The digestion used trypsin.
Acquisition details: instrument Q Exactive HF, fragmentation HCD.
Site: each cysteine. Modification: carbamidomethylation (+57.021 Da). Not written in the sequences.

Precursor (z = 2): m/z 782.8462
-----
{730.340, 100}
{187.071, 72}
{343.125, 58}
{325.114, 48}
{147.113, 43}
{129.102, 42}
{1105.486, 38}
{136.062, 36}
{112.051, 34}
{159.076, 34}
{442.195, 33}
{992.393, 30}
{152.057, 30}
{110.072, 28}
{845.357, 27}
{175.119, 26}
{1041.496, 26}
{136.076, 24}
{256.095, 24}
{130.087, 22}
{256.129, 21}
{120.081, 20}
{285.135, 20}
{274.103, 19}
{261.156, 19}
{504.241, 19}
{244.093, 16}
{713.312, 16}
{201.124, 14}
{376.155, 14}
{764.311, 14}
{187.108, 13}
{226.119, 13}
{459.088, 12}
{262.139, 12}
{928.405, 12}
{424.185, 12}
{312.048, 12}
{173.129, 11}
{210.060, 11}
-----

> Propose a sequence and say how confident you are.
DASSVLM(+15.99)DPENENK
ID confidence: 99%
Other candidates: nothing close

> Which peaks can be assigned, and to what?
129.102 -> y1-H2O | 130.087 -> y1-NH3 | 147.113 -> y1 | 159.076 -> a2 | 187.071 -> b2 | 187.108 -> SV internal | 244.093 -> EN internal | 256.095 -> b3-H2O | 261.156 -> y2 | 274.103 -> b3 | 343.125 -> b4-H2O | 376.155 -> LM(+15.99)D internal | 442.195 -> b5-H2O | 504.241 -> y4 | 713.312 -> y6-NH3 | 730.340 -> y6 | 845.357 -> y7 | 928.405 -> y8-CH4SO | 992.393 -> y8 | 1105.486 -> y9

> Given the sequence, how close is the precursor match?
The error is +3.6 ppm, given a calculated m/z of 782.8434.

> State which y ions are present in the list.
y1, y2, y4, y6, y7, y8 and y9.